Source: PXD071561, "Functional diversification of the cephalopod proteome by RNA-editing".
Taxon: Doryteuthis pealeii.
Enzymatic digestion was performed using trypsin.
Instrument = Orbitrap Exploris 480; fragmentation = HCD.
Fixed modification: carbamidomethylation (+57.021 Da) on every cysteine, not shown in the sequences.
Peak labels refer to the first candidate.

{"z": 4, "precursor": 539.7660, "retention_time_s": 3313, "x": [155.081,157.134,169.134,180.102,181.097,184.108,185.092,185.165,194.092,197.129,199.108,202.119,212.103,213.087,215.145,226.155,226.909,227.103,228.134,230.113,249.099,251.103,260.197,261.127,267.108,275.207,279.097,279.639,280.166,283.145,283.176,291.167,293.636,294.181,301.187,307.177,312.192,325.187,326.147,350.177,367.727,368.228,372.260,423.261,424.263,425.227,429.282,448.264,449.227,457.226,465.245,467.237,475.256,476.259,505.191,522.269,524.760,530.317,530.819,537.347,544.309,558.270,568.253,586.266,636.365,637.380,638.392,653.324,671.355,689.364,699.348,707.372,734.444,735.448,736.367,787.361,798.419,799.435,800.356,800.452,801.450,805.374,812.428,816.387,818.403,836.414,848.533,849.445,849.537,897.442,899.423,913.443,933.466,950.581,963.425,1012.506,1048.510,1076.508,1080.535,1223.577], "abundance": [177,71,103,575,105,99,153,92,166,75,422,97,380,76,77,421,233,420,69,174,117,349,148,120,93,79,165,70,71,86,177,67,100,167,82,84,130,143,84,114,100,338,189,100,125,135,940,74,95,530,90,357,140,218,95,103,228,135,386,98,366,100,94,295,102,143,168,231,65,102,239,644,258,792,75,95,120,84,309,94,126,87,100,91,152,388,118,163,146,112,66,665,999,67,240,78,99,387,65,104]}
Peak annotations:
275.207 y2 +KK
372.260 y3 +P
429.282 y4 +G
215.145 y4++
544.309 y5 +D
707.372 y6 +Y
836.414 y7 +E
933.466 y8 +P
467.237 y8++
1080.535 y9 +F
261.127 b2 +IM(+15.99)
586.266 b5 +TSH
293.636 b5++
699.348 b6 +L
350.177 b6++
798.419 b7 +V
913.443 b8 +D
457.226 b8++
1076.508 b9 +Y
1223.577 b10 +F
689.364 y6-H2O
818.403 y7-H2O
197.129 b2-CH4SO
522.269 b5-CH4SO
568.253 b5-H2O
849.445 b8-CH4SO
1012.506 b9-CH4SO
558.270 a5
671.355 a6
1048.510 a9
283.176 GPK internal
326.147 TSH internal
465.245 HLVD internal
505.191 PEYD internal
Sequence: IM(+15.99)TSHLVDYFPEYDGPKK
Confidence in the match: 0.99
Chemical formula: C99H146N22O30S; Error: +2.5 ppm; Matched intensity: 42%; Bonds covered: 13 of 17; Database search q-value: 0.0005; From protein: Guanine nucleotide-binding protein subunit alpha (A0A0G2UXM0); Position in protein: 277-294; Residues the ladder does not order: I1-M2, T3-H5